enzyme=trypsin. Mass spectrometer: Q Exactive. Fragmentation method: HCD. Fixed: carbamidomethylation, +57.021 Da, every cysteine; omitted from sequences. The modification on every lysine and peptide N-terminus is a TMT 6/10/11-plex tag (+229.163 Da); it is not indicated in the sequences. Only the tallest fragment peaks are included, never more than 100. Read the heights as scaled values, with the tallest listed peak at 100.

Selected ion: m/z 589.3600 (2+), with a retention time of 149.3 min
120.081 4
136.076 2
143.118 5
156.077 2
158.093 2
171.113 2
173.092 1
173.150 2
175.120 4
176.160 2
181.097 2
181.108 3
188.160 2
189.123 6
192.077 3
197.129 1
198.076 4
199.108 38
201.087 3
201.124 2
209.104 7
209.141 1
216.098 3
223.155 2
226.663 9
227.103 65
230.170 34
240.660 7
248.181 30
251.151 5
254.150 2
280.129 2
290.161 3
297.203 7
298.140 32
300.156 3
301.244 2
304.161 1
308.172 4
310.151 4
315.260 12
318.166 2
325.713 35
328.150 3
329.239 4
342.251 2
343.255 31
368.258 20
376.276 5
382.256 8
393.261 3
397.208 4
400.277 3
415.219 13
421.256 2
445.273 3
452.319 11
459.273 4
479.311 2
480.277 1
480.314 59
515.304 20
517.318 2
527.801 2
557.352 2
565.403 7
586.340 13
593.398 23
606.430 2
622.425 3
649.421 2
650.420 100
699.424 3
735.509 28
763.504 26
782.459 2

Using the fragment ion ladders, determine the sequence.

Precursor neutral mass is 1176.705 Da (m/z 589.3600, charge state 2+).

y series, C-terminal residue first, counted from water plus a proton (19.018):
y2 189.123: +170.105 = a gap consistent with A + V, or G + L/I
y3 318.166: +129.043 = E
y4 415.219: +97.053 = P
MH+ exceeds the last y ion by 762.49, corresponding to an unread stretch

The b ladder begins at 1.007 (a proton) and is read from the N-terminus:
b1 343.255: +342.248 = L/I with the terminal +229.16
b2 480.314: +137.059 = H
b3 593.398: +113.084 = L/I
b4 650.420: +57.022 = G
b5 763.504: +113.084 = L/I

Together the steps give LHLGLPE{170.105}, with each open stretch written as its mass. L stands for leucine or isoleucine, which have the same mass.

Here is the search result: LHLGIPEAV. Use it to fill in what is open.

The gap of 170.105 is AV, calculated 170.106.
The peptide's calculated mass is 1176.707 Da.

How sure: secure, 99%
What each peak is: 189.12 (y2+), 318.17 (y3+), 415.22 (y4+), 343.26 (b1+), 480.31 (b2+), 593.40 (b3+), 650.42 (b4+), 325.71 (b4++), 763.50 (b5+), 382.26 (b5++), 171.11 (y2-H2O+), 300.16 (y3-H2O+), 397.21 (y4-H2O+), 315.26 (a1+), 452.32 (a2+), 565.40 (a3+), 622.43 (a4+), 735.51 (a5+), 173.09 (internal-EA-CO), 199.11 (internal-PE-CO), 201.09 (internal-EA), 223.16 (internal-HL-CO), 227.10 (internal-PE), 251.15 (internal-HL), 280.13 (internal-PEA-H2O), 298.14 (internal-PEA), 308.17 (internal-HLG), 421.26 (internal-HLGI), 230.17 (whole tag)